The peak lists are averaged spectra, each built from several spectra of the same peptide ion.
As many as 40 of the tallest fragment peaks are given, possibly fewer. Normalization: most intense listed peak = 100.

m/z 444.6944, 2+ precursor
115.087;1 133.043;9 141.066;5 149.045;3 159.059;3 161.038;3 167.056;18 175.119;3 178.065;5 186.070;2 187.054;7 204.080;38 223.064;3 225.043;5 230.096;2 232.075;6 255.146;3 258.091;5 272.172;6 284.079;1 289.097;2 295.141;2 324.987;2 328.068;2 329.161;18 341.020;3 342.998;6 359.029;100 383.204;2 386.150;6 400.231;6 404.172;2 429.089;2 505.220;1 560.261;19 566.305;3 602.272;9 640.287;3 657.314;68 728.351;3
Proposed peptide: C[+57.0215]APC[+57.0215]QPR, 99%
Chemical formula: C34H57N13O11S2
Backbone bonds with an ion: 6 of 6
Source protein: Keratin, type II cuticular Hb5 (KRT85, P78386)
Position in protein: 486-492
Organism: Homo sapiens
Peak identities:
  133.043 a1
  175.119 y1
  204.080 a2
  230.096 int. PC[+57.0215]-CO
  232.075 b2
  255.146 y2-NH3
  258.091 int. PC[+57.0215]
  272.172 y2
  289.097 int. C[+57.0215]Q
  329.161 y5²⁺
  383.204 y3-NH3
  386.150 int. PC[+57.0215]Q
  400.231 y3
  560.261 y4
  640.287 y5-NH3
  657.314 y5
  728.351 y6

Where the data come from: Species of origin: Homo sapiens. Spectra were acquired by HCD fragmentation.